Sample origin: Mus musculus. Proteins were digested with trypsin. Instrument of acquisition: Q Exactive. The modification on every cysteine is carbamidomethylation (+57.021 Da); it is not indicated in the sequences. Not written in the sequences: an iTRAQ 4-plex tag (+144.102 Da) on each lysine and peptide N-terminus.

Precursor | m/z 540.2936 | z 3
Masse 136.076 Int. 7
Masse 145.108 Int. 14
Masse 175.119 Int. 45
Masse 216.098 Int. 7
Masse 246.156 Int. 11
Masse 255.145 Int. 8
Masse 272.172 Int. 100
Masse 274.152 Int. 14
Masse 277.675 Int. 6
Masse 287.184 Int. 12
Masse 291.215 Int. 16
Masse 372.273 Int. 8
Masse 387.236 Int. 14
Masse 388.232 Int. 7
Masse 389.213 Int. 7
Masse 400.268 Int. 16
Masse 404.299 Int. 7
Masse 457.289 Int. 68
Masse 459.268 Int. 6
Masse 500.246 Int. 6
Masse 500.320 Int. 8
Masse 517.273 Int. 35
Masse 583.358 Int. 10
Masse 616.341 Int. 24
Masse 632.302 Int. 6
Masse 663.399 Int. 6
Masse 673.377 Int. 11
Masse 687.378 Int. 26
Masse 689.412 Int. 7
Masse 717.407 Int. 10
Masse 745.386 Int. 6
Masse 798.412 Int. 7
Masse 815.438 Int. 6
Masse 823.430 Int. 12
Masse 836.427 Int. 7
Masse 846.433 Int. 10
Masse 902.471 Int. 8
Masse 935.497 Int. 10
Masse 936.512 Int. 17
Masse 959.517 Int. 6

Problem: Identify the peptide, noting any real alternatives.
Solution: AAIGPYSQAVQVDR
ID confidence: almost certain, 99%

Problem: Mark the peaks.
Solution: 136.076: Y immonium; 145.108: tag ion; 175.119: y1; 216.098: internal-SQ; 287.184: b2; 372.273: a3; 389.213: y3; 400.268: b3; 457.289: b4; 500.246: y4-NH3; 517.273: y4; 616.341: y5; 687.378: y6; 689.412: a6; 717.407: b6; 798.412: y7-NH3; 815.438: y7; 902.471: y8

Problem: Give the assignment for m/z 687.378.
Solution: Ion: y6. m/z: 687.378. Corresponds to the last 6 residues (AVQVDR), charge 1+.